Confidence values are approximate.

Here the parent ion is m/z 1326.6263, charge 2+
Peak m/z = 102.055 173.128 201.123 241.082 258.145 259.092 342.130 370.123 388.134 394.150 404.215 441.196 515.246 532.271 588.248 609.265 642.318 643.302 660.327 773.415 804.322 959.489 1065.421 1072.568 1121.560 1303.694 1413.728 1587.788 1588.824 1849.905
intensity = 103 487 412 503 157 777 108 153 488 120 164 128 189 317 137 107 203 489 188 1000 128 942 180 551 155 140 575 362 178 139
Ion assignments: 404.215 -> y3, 532.271 -> y4, 660.327 -> y5, 773.415 -> y6, 959.489 -> y7, 1072.568 -> y8, 1413.728 -> y11, 1587.788 -> y13, 201.123 -> b2, 588.248 -> b5, 804.322 -> b7, 1065.421 -> b9, 258.145 -> y2-NH3, 515.246 -> y4-NH3, 642.318 -> y5-H2O, 643.302 -> y5-NH3, 441.196 -> b4-H2O, 173.128 -> a2, 241.082 -> internal-EE-H2O, 259.092 -> internal-EE, 370.123 -> internal-EEE-H2O, 388.134 -> internal-EEE, 102.055 -> immonium E
Suggested sequence: TVEEEESNFSSPLMLWLQQEQK
Conf.: 0.99
Other possibilities: none close
Formula: C116H178N28O41S
Error: -1.7 ppm
Intensity explained: 90%
Protein match: Histone-lysine N-methyltransferase 2A (KMT2A, Q03164)
Protein positions: 3634-3655

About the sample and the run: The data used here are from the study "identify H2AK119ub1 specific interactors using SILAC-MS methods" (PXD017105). Derived from Homo sapiens. Conditions of this sample: strain: HEK293T; material: nuclear extract pull-down; extract: mononucleosome pull-down, in-gel digest; bait: H2AK119ub1 mononucleosome and unmodified H2A mononucleosome mixed. Enzymatic digestion was performed using trypsin. Mass spectrometer: Q Exactive. Fragmentation method: HCD.